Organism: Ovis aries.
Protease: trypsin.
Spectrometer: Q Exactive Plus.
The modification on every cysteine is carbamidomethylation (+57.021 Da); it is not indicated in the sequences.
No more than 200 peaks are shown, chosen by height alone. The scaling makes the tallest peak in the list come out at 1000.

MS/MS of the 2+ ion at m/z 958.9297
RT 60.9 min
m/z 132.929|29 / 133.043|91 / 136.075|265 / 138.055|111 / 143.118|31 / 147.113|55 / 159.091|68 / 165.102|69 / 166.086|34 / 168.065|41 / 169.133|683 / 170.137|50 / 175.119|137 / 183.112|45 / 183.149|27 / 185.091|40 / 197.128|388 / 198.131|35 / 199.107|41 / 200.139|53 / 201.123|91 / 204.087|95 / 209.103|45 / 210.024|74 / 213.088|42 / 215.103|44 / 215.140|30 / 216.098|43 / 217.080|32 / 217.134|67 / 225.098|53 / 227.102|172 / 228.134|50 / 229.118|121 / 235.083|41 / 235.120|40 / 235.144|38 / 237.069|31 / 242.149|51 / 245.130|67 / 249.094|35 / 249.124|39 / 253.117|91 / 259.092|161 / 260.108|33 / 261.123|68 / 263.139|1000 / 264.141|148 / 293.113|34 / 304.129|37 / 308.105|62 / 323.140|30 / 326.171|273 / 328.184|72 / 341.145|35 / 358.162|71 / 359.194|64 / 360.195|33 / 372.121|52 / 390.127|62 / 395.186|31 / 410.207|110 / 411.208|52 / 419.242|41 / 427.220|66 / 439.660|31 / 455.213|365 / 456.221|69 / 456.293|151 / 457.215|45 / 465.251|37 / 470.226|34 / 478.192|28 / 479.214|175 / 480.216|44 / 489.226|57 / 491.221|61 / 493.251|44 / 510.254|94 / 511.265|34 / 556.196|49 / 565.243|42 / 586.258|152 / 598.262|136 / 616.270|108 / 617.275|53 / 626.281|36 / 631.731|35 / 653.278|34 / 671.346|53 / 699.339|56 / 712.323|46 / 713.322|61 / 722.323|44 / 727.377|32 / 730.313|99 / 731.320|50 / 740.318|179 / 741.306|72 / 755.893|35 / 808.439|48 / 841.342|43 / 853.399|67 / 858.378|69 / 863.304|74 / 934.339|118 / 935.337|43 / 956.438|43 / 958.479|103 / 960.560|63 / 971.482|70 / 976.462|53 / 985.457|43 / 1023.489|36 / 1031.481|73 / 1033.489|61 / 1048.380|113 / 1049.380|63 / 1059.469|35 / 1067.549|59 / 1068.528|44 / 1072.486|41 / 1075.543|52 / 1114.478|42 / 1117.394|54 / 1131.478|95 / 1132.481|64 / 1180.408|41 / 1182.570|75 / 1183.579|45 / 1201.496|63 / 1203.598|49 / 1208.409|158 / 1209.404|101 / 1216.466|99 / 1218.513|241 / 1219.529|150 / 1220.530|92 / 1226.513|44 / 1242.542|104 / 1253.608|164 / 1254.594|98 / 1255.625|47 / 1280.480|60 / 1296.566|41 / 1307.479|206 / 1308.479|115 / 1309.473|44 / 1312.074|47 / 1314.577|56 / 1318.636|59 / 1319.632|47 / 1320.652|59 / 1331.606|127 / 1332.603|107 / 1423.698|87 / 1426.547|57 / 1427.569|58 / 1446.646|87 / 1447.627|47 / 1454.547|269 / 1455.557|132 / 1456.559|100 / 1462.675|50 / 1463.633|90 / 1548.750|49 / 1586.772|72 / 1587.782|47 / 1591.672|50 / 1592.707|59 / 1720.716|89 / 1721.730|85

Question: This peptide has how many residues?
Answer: The peptide is 16 residues long.

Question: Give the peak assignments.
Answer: [(169.13, "a2+"), (197.13, "b2+"), (455.21, "b4+"), (326.17, "b3+"), (136.08, "immonium Y"), (1218.51, "y10+"), (479.21, "y4+"), (586.26, "b5+"), (598.26, "y5-H2O+"), (1331.61, "y11+"), (616.27, "y5+"), (1332.60, "y11+ isotope"), (730.31, "y6+"), (1131.48, "y9+"), (133.04, "immonium C(cam)"), (253.12, "y2+"), (1720.72, "y14+"), (1721.73, "y14+ isotope"), (358.16, "internal-VEE"), (456.22, "b4+ isotope"), (858.38, "y7+"), (427.22, "a4+"), (1132.48, "y9+ isotope"), (1201.50, "y10-NH3+"), (1314.58, "y11-NH3+"), (699.34, "b6+"), (617.28, "y5+ isotope"), (671.35, "a6+"), (170.14, "a2+ isotope"), (1591.67, "y13+"), (731.32, "y6+ isotope"), (480.22, "y4+ isotope"), (493.25, "internal-LQNH"), (841.34, "y7-NH3+"), (1114.48, "y9-NH3+"), (1059.47, "b9+"), (198.13, "b2+ isotope")]

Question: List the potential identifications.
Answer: PVEEMLSCLQNHPEYA, 0.99

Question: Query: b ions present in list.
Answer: b2, b3, b4, b5, b6 and b9.

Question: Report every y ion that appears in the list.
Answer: y2, y4, y5, y6, y7, y9, y10, y11, y13 and y14.

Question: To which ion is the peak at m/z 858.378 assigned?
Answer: The ion at m/z 858.378 is y7+, corresponding to the last 7 residues (QNHPEYA), charge 1+.

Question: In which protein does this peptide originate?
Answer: Uncharacterized protein (LOC101103072, A0AC11CBV4), residues 336 to 351 (shared; other genes: 1).